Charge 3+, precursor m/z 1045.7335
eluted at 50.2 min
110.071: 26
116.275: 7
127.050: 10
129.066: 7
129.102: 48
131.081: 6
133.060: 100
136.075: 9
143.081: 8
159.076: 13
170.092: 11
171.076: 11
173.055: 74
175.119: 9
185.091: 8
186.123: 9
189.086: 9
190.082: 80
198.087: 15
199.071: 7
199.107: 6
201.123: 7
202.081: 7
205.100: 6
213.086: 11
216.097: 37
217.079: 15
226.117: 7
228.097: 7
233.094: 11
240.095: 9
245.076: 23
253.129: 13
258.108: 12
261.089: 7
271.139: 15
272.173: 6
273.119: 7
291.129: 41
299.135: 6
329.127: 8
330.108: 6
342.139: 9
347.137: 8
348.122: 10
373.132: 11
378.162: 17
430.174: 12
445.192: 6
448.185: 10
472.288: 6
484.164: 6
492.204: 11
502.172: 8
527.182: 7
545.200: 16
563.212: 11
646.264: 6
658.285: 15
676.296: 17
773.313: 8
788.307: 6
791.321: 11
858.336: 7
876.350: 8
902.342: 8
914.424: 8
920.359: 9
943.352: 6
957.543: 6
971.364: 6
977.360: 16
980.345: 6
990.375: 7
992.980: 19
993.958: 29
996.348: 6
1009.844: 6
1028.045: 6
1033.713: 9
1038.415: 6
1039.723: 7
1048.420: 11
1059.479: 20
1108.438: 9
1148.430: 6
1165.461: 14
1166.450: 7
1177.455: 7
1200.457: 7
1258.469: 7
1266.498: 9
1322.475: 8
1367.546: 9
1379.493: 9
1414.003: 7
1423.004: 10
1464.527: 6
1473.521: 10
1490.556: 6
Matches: {"GGTMTDLDEQEDESMETTGKDEDENSTGN": "very strong"}
Modifications: none
Formula: C119H187N33O62S2
Monoisotopic mass: 3134.1936 Da
Error: -4.7 ppm
Share of listed intensity explained: 62%
Bonds covered: 20 of 28
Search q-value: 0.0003
Source protein: SWI/SNF complex subunit SMARCC2 (SMARCC2, Q8TAQ2)
Residues: 374-402
Species: Homo sapiens
Measured neutral mass: 3134.179 Da
Stretches of unproven order: G1-T3, D12-E16, D21-E22, D23-E24
Explained peaks: 133.060 (y1) | 190.082 (y2) | 173.055 (y2-NH3) | 291.129 (y3) | 216.097 (b3) | 245.076 (internal DE) | 676.296 (b7) | 378.162 (y4) | 545.200 (b6-H2O) | 198.087 (b3-H2O) | 217.079 (internal TD) | 658.285 (b7-H2O) | 1165.461 (y11) | 159.076 (internal GT) | 430.174 (b5-H2O) | 258.108 (internal EQ) | 171.076 (internal ST-H2O) | 492.204 (y5) | 563.212 (b6) | 791.321 (b8) | 233.094 (internal TM) | 1048.420 (b10) | 373.132 (internal DEQ) | 348.122 (internal MTD) | 448.185 (b5) | 240.095 (internal EQ-H2O) | 189.086 (internal ST) | 920.359 (b9) | 186.123 (internal GK) | 1266.498 (y12) | 1108.438 (y10) | 1367.546 (y13) | 902.342 (b9-H2O) | 347.137 (b4) | 773.313 (b8-H2O) | 329.127 (b4-H2O) | 261.089 (internal ME) | 1039.723 (parent-H2O^3) | 273.119 (y3-H2O) | 1200.457 (b22^2) | 199.071 (internal TD-H2O) | 202.081 (internal NS) | 1177.455 (b11) | 445.192 (internal TDLD) | 971.364 (y18-NH3^2) | 980.345 (y9) | 205.100 (internal TM-CO) | 330.108 (internal MTD-H2O) | 131.081 (internal GT-CO) | 1490.556 (b14-H2O) | 1148.430 (y11-NH3)

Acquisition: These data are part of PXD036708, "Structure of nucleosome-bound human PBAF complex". Organism of origin: Homo sapiens. Sample details: strain: Expi293F; material: purified recombinant PBAF complex bound to acetylated nucleosome; treatment: DSS cross-linking with ADP-BeF3. Protease: trypsin. The measurements used Q Exactive as the mass spectrometer and HCD for fragmentation.